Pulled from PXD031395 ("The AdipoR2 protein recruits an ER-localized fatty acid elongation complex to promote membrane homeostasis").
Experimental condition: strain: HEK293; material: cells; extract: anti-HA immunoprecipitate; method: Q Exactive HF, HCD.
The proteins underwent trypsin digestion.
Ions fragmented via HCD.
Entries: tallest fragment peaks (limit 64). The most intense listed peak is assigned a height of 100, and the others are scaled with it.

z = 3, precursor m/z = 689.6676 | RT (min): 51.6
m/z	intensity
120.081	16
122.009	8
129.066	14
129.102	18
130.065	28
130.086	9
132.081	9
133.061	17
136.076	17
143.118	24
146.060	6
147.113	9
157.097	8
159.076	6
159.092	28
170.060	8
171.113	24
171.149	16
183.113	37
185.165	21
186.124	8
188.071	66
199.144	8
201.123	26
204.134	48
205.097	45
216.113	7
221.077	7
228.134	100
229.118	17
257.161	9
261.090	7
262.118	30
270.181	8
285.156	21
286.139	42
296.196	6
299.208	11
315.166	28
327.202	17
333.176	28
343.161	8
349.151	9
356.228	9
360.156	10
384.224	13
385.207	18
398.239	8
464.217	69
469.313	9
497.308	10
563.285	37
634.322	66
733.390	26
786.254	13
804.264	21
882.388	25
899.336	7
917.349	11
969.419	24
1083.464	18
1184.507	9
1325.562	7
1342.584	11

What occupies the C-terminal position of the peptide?
K = lysine.

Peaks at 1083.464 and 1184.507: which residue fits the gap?
Taking the difference yields 101.043, in agreement with threonine (T), residue mass 101.048.

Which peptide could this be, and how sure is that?
GAVVGIDLGTTNSC(mmts)VAVMEGK
Confidence in the match: almost certain

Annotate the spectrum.
147.113 y1, 204.134 y2, 333.176 y3, 464.217 y4, 563.285 y5, 634.322 y6, 733.390 y7, 882.388 y8, 969.419 y9, 1083.464 y10, 1184.507 y11, 1342.584 y13, 129.066 b2, 228.134 b3, 327.202 b4, 384.224 b5, 497.308 b6, 129.102 y1-H2O, 130.086 y1-NH3, 186.124 y2-H2O, 315.166 y3-H2O, 1325.562 y13-NH3, 299.208 a4, 356.228 a5, 469.313 a6, 143.118 int. AV-CO, 157.097 int. VG, 159.076 int. GT, 171.113 int. AV, 171.149 int. VV-CO, 199.144 int. VV, 201.123 int. ID-CO, 229.118 int. ID, 261.090 int. ME, 270.181 int. AVV, 286.139 int. GID, 360.156 int. VME, 385.207 int. VGID

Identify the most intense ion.
m/z 228.134 is due to b3, that is, the first 3 residues (GAV), charge 1+.

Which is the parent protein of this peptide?
Stress-70 protein, mitochondrial (HSPA9, P38646, Homo sapiens), residues 53 to 73.

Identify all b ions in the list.
b2, b3, b4, b5 and b6.

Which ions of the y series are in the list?
y1, y2, y3, y4, y5, y6, y7, y8, y9, y10, y11 and y13.